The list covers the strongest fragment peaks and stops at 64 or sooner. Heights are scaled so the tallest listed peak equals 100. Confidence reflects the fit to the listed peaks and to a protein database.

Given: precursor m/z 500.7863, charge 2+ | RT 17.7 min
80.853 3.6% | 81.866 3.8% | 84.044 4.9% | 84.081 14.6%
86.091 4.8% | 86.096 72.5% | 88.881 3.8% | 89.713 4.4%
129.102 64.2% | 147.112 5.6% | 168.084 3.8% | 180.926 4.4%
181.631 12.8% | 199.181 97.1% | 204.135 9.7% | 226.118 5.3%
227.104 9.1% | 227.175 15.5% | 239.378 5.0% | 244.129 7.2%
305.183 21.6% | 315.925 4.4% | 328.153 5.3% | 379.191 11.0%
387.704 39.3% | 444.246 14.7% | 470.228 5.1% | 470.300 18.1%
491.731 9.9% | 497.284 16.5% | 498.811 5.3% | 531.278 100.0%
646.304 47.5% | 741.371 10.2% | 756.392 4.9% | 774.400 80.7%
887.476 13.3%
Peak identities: 84.04 (imm E-H2O), 84.08 (imm K-NH3), 86.10 (imm L/I), 129.10 (y1-H2O+), 147.11 (y1+), 199.18 (a2+), 204.14 (y2+), 227.10 (internal PE), 227.18 (b2+), 244.13 (internal KD), 305.18 (y3+), 328.15 (internal PET), 379.19 (y7-NH3++), 387.70 (y7++), 444.25 (y8++), 470.23 (internal KDPE), 470.30 (b4+), 531.28 (y5+), 646.30 (y6+), 756.39 (y7-H2O+), 774.40 (y7+), 887.48 (y8+)
Best hit: LIKDPETGK (firm, 99%)
Modified residues: none | Calculated mass: 999.5601 Da | Error: -2.0 ppm | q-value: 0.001 | Specificity: one end was not made by the enzyme | Order not shown by the fragments: P5-E6

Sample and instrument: Sample: Arabidopsis thaliana. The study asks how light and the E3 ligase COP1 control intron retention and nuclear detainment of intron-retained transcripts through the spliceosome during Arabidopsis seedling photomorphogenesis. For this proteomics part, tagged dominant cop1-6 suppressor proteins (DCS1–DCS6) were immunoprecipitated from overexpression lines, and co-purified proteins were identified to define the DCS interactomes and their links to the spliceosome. The digestion used trypsin. Mass spectrometer: Orbitrap Fusion. Fragmentation method: HCD.